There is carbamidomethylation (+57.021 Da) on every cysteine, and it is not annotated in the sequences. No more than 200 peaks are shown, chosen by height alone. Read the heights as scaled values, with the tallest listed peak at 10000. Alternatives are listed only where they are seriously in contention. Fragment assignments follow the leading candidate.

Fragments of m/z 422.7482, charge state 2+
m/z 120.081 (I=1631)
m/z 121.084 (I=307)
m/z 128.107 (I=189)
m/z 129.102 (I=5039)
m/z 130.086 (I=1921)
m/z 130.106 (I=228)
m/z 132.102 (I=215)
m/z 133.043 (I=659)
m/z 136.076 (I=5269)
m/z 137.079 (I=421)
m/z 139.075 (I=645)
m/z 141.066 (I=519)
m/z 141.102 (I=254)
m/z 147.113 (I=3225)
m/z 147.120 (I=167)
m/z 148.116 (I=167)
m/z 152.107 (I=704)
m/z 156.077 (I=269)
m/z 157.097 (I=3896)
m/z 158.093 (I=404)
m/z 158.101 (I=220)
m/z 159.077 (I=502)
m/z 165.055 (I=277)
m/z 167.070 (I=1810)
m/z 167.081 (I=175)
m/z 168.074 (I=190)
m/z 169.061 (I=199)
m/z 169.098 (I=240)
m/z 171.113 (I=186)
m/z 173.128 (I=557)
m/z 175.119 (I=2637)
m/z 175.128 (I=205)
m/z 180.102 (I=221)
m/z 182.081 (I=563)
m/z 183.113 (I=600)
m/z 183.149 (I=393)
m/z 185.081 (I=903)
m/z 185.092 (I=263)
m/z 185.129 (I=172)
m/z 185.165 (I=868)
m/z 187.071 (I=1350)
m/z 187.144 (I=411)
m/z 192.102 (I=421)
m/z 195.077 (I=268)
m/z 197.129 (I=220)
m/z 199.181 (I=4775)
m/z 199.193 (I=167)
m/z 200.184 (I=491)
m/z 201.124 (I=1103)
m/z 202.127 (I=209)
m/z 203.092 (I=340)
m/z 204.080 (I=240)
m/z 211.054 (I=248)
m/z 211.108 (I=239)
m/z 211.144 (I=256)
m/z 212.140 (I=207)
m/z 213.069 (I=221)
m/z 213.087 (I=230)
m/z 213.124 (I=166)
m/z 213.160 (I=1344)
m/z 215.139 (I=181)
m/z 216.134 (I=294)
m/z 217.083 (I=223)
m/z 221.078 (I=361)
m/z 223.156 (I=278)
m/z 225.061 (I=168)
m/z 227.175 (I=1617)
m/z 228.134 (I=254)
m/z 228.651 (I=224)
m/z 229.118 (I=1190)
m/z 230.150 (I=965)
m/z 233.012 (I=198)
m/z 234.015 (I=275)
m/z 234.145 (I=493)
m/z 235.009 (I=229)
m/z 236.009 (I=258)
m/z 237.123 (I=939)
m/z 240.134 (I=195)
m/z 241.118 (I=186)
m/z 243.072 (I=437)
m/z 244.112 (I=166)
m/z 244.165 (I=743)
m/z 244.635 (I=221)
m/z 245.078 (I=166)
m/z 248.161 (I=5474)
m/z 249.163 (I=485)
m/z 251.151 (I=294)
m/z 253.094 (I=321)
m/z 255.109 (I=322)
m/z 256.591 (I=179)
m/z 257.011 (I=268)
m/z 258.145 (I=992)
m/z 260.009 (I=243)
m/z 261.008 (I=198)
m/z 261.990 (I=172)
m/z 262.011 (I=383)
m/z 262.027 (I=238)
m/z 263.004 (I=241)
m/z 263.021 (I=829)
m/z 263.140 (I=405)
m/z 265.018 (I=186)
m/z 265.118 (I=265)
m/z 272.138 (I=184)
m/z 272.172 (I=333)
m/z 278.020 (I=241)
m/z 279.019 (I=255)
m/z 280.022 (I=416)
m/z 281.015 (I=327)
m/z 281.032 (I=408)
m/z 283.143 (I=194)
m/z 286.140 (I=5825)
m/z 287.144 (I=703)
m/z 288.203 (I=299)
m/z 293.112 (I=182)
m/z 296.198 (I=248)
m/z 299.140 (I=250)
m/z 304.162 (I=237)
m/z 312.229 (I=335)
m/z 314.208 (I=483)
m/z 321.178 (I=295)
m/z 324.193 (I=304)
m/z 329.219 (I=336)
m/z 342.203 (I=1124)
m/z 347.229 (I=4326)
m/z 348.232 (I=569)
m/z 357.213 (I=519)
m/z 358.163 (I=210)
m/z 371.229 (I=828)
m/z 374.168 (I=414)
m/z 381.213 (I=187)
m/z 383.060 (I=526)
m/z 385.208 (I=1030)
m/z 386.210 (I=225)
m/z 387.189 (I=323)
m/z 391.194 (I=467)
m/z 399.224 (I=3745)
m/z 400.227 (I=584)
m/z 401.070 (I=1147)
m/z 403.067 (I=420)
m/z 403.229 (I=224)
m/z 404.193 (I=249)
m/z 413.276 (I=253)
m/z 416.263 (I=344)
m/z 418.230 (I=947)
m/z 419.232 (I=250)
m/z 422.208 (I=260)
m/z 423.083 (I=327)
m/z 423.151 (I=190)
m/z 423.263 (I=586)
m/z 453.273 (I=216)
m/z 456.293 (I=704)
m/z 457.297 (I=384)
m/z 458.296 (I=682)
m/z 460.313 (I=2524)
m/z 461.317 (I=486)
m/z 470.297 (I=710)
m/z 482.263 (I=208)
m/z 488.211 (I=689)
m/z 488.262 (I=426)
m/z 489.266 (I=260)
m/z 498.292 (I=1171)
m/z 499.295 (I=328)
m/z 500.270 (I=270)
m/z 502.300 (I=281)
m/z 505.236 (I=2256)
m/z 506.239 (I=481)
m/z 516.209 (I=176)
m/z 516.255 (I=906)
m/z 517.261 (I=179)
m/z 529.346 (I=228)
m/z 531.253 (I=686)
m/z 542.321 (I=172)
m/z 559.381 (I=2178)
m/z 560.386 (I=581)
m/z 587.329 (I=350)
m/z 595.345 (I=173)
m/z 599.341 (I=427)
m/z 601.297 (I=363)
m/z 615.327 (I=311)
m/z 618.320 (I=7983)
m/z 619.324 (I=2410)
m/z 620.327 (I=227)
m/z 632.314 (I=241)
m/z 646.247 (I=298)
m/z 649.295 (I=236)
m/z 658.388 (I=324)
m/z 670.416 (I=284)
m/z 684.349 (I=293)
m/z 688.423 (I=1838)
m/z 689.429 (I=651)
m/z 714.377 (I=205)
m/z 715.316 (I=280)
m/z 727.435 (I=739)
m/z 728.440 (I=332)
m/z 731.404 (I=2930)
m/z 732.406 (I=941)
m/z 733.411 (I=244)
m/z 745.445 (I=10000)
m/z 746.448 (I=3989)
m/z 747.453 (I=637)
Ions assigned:
m/z 158.093: y1-NH3
m/z 175.119: y1
m/z 199.181: a2
m/z 200.184: a2 isotope
m/z 227.175: b2
m/z 304.162: y2
m/z 374.168: y3-NH3
m/z 391.194: y3
m/z 488.211: y4-NH3
m/z 505.236: y4
m/z 506.239: y4 isotope
m/z 601.297: y5-NH3
m/z 618.320: y5
m/z 619.324: y5 isotope
m/z 620.327: y5 2nd isotope
m/z 714.377: y6-NH3
m/z 731.404: y6
m/z 732.406: y6 isotope
m/z 733.411: y6 2nd isotope
Peptide call: ILLNSER (prob. 95%)
Molecular formula: C36H65N11O12; Theoretical neutral mass: 843.4814 Da; Mass error: +0.5 ppm; Share of listed intensity explained: 19%; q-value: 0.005; Observed mass: 843.482 Da; Stretches of unproven order: none

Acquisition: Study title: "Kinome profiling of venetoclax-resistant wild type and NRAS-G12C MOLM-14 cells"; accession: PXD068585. Source organism: Homo sapiens. The study asks how acute myeloid leukemia cells become resistant to venetoclax and gilteritinib, with RAS pathway stimulation as the suspected cause. Kinome profiling by multiplexed kinase inhibitor bead enrichment compared MOLM-14 cells with wild type or G12C-mutant NRAS, either treatment-naive or venetoclax resistant. Protease: trypsin. Fragmentation by HCD; spectra measured on Q Exactive HF.